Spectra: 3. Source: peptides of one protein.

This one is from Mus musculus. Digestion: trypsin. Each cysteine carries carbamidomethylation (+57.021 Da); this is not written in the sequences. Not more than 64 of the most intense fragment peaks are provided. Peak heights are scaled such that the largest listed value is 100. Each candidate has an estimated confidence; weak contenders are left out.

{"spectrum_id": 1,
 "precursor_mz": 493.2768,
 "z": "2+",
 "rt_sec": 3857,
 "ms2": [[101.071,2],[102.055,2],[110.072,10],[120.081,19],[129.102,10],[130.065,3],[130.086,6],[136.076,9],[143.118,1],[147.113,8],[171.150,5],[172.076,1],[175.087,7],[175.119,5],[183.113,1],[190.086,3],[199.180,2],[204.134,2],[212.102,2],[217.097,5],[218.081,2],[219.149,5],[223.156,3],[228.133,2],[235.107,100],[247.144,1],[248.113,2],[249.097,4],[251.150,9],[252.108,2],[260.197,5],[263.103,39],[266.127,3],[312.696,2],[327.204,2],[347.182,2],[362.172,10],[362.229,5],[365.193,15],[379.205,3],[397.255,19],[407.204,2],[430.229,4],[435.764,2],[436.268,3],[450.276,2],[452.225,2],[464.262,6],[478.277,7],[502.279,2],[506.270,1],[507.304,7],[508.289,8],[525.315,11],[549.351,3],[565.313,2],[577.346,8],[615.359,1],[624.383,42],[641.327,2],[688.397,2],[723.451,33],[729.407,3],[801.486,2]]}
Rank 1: DFVVQHLK (prob. 99%)
Peak identities: immonium Q = 101.071, immonium H = 110.072, immonium F = 120.081, y1-H2O = 129.102, y1-NH3 = 130.086, y1 = 147.113, int(FV-CO) = 219.149, int(HL-CO) = 223.156, int(VQ) = 228.133, a2 = 235.107, int(FV) = 247.144, int(HL) = 251.150, y2 = 260.197, b2 = 263.103, int(QH) = 266.127, y5^2+ = 312.696, int(VVQ) = 327.204, b3 = 362.172, y6^2+ = 362.229, int(VQH) = 365.193, y3 = 397.255, y7^2+ = 435.764, int(VVQH) = 464.262, int(VQHL) = 478.277, y4-H2O = 507.304, y4-NH3 = 508.289, y4 = 525.315, y5 = 624.383, y6 = 723.451

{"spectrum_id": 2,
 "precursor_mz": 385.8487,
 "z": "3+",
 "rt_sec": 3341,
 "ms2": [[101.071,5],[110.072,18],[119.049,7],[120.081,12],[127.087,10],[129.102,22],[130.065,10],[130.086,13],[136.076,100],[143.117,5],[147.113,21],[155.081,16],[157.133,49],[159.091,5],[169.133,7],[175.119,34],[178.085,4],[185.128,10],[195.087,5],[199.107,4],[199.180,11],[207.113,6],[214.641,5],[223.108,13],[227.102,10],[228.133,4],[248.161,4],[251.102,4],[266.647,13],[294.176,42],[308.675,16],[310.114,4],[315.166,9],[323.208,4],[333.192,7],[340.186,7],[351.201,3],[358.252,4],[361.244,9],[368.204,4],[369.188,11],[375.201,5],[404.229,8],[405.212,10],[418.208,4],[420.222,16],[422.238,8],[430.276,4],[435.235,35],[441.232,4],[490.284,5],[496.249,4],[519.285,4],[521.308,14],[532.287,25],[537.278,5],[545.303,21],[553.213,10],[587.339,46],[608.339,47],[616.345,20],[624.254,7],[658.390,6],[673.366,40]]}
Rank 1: GHDWGAPPYR (prob. 99%)
Peak identities: immonium H = 110.072, immonium Y = 136.076, immonium W = 159.091, y1 = 175.119, b2 = 195.087, y4^2+ = 266.647, b3 = 310.114, y3-NH3 = 418.208, y3 = 435.235, y4 = 532.287, b5 = 553.213, b6 = 624.254

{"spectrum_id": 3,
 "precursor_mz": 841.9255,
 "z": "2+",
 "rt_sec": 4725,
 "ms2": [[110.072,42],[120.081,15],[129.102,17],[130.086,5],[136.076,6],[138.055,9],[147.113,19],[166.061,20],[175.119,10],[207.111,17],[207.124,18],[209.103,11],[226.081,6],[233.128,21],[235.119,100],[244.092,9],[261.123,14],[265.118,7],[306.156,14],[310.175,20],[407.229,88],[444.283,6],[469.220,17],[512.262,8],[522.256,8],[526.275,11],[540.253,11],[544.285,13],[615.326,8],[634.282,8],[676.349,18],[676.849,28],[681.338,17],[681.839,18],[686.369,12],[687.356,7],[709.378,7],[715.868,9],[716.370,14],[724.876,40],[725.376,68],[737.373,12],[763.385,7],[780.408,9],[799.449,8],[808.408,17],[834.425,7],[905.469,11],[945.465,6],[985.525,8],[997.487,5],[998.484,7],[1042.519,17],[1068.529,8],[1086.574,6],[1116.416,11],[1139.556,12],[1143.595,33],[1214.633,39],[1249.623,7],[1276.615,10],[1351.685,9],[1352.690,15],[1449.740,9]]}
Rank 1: SFPHAGTWLAAHPYK (prob. 99%)
Peak identities: immonium H = 110.072, immonium F = 120.081, y1-H2O = 129.102, y1-NH3 = 130.086, immonium Y = 136.076, y1 = 147.113, a2 = 207.111, int(PH-CO) = 207.124, int(HA) = 209.103, int(PY-CO) = 233.128, int(PH) = 235.119, int(PY) = 261.123, int(PHA) = 306.156, y2 = 310.175, y3 = 407.229, b4 = 469.220, a5 = 512.262, y4-H2O = 526.275, b5 = 540.253, y4 = 544.285, y5 = 615.326, y12^2+ = 676.349, y12^2+ M+1 = 676.849, y6 = 686.369, y13-H2O^2+ = 715.868, y13-NH3^2+ = 716.370, y13^2+ = 724.876, y13^2+ M+1 = 725.376, y7 = 799.449, y8 = 985.525, b9 = 997.487, b10 = 1068.529, y9 = 1086.574, b11 = 1139.556, y10 = 1143.595, y11 = 1214.633, b12 = 1276.615, y12 = 1351.685, y12 M+1 = 1352.690

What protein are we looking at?
Sushi domain-containing protein 2 (Susd2, Q9DBX3).

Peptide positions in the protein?
DFVVQHLK (75-82), SFPHAGTWLAAHPYK (134-148), GHDWGAPPYR (386-395).

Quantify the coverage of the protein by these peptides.
Coverage: 33 of 820 residues, 4%.